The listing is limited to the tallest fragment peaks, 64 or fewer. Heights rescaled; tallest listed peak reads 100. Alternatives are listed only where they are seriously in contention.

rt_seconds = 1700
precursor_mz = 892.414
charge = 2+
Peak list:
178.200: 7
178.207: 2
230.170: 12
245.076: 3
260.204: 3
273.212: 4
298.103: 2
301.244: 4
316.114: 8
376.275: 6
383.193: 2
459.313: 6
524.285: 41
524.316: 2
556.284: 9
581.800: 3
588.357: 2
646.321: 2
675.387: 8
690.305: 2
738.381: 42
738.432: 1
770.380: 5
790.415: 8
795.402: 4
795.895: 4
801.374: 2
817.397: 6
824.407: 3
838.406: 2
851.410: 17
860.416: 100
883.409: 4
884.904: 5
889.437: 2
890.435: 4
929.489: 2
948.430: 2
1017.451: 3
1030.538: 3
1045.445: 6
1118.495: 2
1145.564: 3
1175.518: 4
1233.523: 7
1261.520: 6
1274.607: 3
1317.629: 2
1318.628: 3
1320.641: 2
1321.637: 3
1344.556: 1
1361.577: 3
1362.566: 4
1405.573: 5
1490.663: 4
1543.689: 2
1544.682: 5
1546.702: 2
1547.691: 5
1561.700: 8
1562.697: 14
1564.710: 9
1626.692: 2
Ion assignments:
- 230.170: cleaved tag
- 245.076: b2
- 298.103: b3-18
- 316.114: b3
- 376.275: y1
- 459.313: y2-64
- 524.285: y7-64^2
- 556.284: y7^2
- 588.357: y3-64
- 675.387: y4-64
- 738.381: y11-64^2
- 770.380: y11^2
- 790.415: y5-64
- 860.416: p-64^2
- 883.409: p-18^2
- 1017.451: a9
- 1045.445: b9
- 1233.523: a11
- 1261.520: b11
- 1344.556: b12-64
Possible identities:
#1 EDALEDTRDSEM(+15.99)K(+229.16): 0.65
#2 none of these: 0.35

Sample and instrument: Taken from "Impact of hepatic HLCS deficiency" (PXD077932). Material from Mus musculus was analysed. Recorded for this sample: run type: fraction series; material: liver; genotype: Hlcs floxed; time: 24 h fasted; tmt mix: eGFP-injected control and iCre-injected Hlcs liver knockout; fraction: 6. Digestion enzyme: trypsin. Fragmentation by HCD; spectra measured on Orbitrap Fusion Lumos.